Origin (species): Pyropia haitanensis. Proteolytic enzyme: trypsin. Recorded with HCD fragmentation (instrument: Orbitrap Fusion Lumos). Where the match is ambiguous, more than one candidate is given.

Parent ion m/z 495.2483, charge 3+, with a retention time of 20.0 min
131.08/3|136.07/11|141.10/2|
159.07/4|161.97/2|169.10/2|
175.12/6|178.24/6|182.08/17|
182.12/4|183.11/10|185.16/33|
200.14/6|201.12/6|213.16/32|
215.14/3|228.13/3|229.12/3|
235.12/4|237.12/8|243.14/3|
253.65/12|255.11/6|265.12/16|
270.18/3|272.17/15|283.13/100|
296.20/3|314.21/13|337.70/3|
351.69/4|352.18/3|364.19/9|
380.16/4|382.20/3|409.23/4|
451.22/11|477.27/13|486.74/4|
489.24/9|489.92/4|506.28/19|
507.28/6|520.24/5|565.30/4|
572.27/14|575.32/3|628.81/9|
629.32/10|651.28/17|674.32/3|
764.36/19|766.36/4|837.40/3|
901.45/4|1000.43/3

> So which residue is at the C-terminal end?
The residue is arginine (R).

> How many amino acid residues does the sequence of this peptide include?
A total of 13 residues.

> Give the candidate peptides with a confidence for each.
1. QVLGNAHLMESER	99%

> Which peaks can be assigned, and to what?
y6 764.36, y5 651.28, y10 2+ 572.27, y7 2+ 451.22, y11 2+ 13C 629.32, y11 2+ 628.81, p-H2O 3+ 489.24, a2 200.14, y1 175.12, y4 520.24, b6-H2O 565.30, y8 2+ 486.74, b7-H2O 2+ 351.69, b2 228.13, internal VLG 270.18, b7-NH3 2+ 352.18

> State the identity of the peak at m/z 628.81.
m/z 628.81 corresponds to y11 2+, i.e. the last 11 residues (LGNAHLMESER), charge 2+.

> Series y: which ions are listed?
y1, y4, y5, y6, y7, y8, y10 and y11.

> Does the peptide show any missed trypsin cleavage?
The peptide contains none.